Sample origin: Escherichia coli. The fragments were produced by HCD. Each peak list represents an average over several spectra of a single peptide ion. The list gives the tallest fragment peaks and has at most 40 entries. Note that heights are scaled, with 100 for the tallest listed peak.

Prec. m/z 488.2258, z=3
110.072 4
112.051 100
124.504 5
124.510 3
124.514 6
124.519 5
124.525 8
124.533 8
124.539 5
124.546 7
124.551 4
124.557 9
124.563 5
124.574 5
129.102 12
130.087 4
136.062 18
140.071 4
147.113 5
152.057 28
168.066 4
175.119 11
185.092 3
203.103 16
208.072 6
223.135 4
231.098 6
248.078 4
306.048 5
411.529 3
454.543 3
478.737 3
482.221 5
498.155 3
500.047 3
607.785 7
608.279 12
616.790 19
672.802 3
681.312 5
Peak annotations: 175.119 = y1, 223.135 = y3(2+), 616.790 = y10(2+), 411.529 = y10(3+), 681.312 = y11(2+), 454.543 = y11(3+), 231.098 = b2, 478.737 = y7-NH3(2+), 607.785 = y10-H2O(2+), 608.279 = y10-NH3(2+), 672.802 = y11-NH3(2+), 203.103 = a2, 482.221 = prec-H2O(3+)
Leading candidate: TEGSDNREENRR, probability 0.90
PTMs: none; Backbone bonds with an ion: 4 of 11; Protein match: Ribonuclease E (rne, P21513); Organism: Escherichia coli; Residues the ladder does not order: G3-E9, N10-R11